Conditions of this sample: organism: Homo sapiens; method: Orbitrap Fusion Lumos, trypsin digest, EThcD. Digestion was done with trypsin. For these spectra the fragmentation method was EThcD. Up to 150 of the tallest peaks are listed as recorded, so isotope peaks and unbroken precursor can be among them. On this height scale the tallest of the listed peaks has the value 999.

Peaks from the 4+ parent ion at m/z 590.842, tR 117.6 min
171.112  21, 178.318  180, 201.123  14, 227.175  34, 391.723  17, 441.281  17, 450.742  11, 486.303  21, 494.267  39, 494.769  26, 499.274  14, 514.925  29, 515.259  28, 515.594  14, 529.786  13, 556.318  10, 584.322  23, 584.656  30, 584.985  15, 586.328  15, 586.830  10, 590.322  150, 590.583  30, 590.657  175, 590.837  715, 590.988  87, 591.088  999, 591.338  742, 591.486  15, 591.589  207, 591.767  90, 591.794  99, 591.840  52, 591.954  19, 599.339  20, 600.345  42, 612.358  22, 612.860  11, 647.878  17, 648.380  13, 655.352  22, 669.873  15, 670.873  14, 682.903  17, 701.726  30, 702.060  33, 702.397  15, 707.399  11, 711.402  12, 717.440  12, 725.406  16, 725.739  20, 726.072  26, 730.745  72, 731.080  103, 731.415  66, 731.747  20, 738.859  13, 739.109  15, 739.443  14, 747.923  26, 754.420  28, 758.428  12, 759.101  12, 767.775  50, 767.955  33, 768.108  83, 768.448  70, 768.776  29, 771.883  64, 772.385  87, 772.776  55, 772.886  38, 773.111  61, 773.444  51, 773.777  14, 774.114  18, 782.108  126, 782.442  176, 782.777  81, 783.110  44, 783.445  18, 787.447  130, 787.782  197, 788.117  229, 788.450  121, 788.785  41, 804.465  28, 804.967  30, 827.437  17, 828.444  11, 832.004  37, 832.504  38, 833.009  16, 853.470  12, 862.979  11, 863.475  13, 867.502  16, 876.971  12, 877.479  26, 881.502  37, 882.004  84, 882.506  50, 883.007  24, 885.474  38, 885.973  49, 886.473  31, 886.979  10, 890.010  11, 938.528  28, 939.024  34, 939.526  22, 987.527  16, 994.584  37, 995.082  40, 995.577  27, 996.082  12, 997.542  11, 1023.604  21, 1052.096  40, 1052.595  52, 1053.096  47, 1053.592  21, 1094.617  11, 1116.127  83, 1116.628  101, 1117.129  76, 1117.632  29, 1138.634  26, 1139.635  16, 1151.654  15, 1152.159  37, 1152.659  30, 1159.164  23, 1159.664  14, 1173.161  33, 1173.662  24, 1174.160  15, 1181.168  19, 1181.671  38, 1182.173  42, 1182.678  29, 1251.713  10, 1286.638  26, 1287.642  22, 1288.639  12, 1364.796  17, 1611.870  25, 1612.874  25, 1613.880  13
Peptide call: AVANINGPIRDLLLGKDPLDQK
Confidence: probable, 90%
Other candidates: n/a
PTMs: none
Formula: C104H178N30O32
Theoretical neutral mass: 2359.3223 Da
Bonds covered: 16 of 21
Precursor neutral mass: 2359.339 Da
Annotated peaks:
* 591.088 = precursor 4+ isotope
* 591.338 = precursor 4+ 2nd isotope
* 590.837 = precursor 4+
* 788.117 = precursor 3+ 2nd isotope
* 591.589 = precursor 4+ 3rd isotope
* 787.782 = precursor 3+ isotope
* 787.447 = precursor 3+
* 788.450 = precursor 3+ 3rd isotope
* 731.080 = y20 3+ isotope
* 1116.628 = c21 2+ isotope
* 1116.127 = c21 2+
* 1117.129 = c21 2+ 2nd isotope
* 730.745 = y20 3+
* 731.415 = y20 3+ 2nd isotope
* 1052.595 = c20 2+ isotope
* 1053.096 = c20 2+ 2nd isotope
* 1052.096 = c20 2+
* 995.082 = c19 2+ isotope
* 832.504 = c16 2+ isotope
* 832.004 = c16 2+
* 881.502 = z16 2+
* 994.584 = c19 2+
* 227.175 = int. LL
* 939.024 = z17 2+ isotope
* 804.967 = z14 2+ isotope
* 1117.632 = c21 2+ 3rd isotope
* 804.465 = z14 2+
* 938.528 = z17 2+
* 754.420 = c8
* 995.577 = c19 2+ 2nd isotope
* 726.072 = z20 3+ 2nd isotope
* 1138.634 = c11
* 747.923 = z13 2+
* 939.526 = z17 2+ 2nd isotope
* 612.358 = z11 2+
* 171.112 = b2
* 1053.592 = c20 2+ 3rd isotope
* 1023.604 = c10
* 486.303 = c5
* 731.747 = y20 3+ 3rd isotope
* 725.739 = z20 3+ isotope
* 599.339 = c6-H
* 682.903 = c13 2+
* 827.437 = z7
* 1364.796 = c13
* 867.502 = c9
* 725.406 = z20 3+
* 833.009 = c16 2+ 2nd isotope
* 1139.635 = c11 isotope
* 669.873 = z12 2+
* 499.274 = z9 2+
* 996.082 = c19 2+ 3rd isotope
* 758.428 = z21 3+
* 450.742 = y8 2+
* 612.860 = z11 2+ isotope
* 828.444 = z7+H
* 997.542 = z9
* 1251.713 = c12